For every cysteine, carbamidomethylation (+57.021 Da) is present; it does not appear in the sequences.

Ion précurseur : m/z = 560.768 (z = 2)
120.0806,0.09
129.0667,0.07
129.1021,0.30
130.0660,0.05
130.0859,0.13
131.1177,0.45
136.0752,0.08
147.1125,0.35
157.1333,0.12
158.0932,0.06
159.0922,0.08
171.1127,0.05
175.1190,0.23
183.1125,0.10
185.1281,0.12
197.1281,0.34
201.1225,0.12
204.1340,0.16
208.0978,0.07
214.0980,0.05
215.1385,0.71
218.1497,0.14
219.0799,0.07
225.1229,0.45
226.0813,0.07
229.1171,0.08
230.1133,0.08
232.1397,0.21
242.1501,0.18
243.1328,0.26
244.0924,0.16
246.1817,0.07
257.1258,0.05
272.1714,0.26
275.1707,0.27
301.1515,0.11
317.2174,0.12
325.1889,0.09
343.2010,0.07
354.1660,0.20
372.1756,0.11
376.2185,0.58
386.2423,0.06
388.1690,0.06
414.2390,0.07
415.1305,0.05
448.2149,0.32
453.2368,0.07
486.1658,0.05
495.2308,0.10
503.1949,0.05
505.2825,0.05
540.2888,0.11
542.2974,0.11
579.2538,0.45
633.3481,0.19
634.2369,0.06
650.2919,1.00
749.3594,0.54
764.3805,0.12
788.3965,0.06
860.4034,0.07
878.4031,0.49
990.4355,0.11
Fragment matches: y1 +R (175.12) | y2 +G (232.14) | y4 +SE (448.21) | y5 +M (579.25) | y6 +A (650.29) | y7 +V (749.36) | y8 +E (878.40) | b2 +EL (243.13) | b3 +E (372.18) | y1-NH3 (158.09) | b2-H2O (225.12) | b3-H2O (354.17) | b4-H2O (453.24) | a2 (215.14) | internal VA (171.11) | internal EV-CO (201.12) | internal MS (219.08) | internal EV (229.12)
Interpretation: ELEVAMSEGR - 0.99
Modifications: none
Molecular formula: C45H77N13O18S
Monoisotopic mass: 1119.5230 Da
Intensity explained: 47%
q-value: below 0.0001

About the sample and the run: The biological source of the sample is Cupriavidus metallidurans CH34. Recorded for this sample: medium: Tris-buffered mineral salt medium with sodium gluconate. Digestion: trypsin. These are HCD spectra acquired on Orbitrap Exploris 480.